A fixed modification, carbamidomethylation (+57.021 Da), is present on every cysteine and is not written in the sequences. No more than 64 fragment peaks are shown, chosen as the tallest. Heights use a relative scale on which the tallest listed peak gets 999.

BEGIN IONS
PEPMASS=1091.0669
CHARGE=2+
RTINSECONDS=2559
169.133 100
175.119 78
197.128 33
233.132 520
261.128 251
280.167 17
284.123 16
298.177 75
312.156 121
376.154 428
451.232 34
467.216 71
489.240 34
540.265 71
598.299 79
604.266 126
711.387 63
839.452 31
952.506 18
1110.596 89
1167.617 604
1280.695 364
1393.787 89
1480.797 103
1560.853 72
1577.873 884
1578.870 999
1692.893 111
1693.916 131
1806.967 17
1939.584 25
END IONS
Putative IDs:
#1 M[+15.9949]IDLDPSLIGGTIQLFFER (0.99)
PTMs: oxidation on M1
Elemental formula: C99H157N23O30S
Theoretical neutral mass: 2180.1187 Da
Precursor error: +0.2 ppm
Share of listed intensity explained: 93%
Bond coverage: 14 of 18
Protein: Flagellar glycoprotein-like protein (LMXM_10_0630, E9AN73)
Protein positions: 327-345
Organism: Leishmania mexicana
Order taken from the database: M1-I2, G11-I13, F17-E18
Matched peaks: y1 175.12 | b2-CH4SO 197.13 | a2 233.13 | b2 261.13 | int. PSL-H2O 280.17 | int. PSL 298.18 | b3-CH4SO 312.16 | b3 376.15 | y3 451.23 | b4 489.24 | b5-CH4SO 540.27 | y4 598.30 | b5 604.27 | y5 711.39 | y6 839.45 | y9 1110.60 | y10 1167.62 | y11 1280.70 | y12 1393.79 | y13 1480.80 | y14-NH3 1560.85 | y14 1577.87 | y14+i 1578.87 | y15 1692.89

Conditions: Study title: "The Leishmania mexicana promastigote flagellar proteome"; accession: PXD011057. The analysed material came from Leishmania mexicana MHOM/GT/2001/U1103. Experimental condition: run type: fraction series; time: promastigote stage; material: deflagellated cell bodies; extract: detergent-soluble (1% octylglucoside supernatant); fraction: gel slice 3. The digesting enzyme was trypsin. For these measurements the instrument was Q Exactive.